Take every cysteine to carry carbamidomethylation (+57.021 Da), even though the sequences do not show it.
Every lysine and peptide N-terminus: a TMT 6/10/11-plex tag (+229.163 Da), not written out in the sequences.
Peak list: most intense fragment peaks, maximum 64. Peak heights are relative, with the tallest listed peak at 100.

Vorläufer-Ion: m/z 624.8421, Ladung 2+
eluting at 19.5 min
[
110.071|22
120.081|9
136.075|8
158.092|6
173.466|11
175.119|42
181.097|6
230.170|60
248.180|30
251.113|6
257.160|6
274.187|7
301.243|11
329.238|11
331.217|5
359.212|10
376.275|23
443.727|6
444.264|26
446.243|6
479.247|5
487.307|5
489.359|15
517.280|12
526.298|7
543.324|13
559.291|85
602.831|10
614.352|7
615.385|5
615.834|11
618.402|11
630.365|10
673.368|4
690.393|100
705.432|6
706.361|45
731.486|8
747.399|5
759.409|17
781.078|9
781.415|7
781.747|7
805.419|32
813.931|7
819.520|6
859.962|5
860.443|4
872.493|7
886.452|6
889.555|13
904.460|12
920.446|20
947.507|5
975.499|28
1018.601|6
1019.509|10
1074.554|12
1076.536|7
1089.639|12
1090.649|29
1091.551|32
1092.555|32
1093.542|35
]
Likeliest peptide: VN[+0.9840]DFPTAVR (secure)
PTMs: deamidation on N2
Monoisotopic mass: 1247.6713 Da
Precursor mass error: -1.3 ppm
Share of listed intensity explained: 53%
Bond coverage: 7 of 8
Organism: Chaetomium thermophilum
Peak assignments:
ion	m/z
y1 +R	175.119
y2 +V	274.187
y5 +PTA	543.324
y6 +F	690.393
y7 +D	805.419
y8 +N[+0.9840]	920.446
b1 +V	329.238
b2 +N[+0.9840]	444.264
b3 +D	559.291
b4 +F	706.361
b6 +PT	904.460
b7 +A	975.499
y1-17	158.092
y2-17	257.160
y5-17	526.298
y6-17	673.368
b6-18	886.452
a1	301.243
a7	947.507
precursor-18(2+)	615.834
imm(F)	120.081
cleaved tag	230.170

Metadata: The sample analysed here came from Thermochaetoides thermophila. Conditions of this sample: strain: CGMCC 3.17990; material: mycelium; medium: CCM medium; time: 3 days growth; temperature: 30, 50 and 55 °C mixed in one TMT set; fraction: 13. Protease for the digest: trypsin. Instrument: Q Exactive Plus (fragmentation by HCD).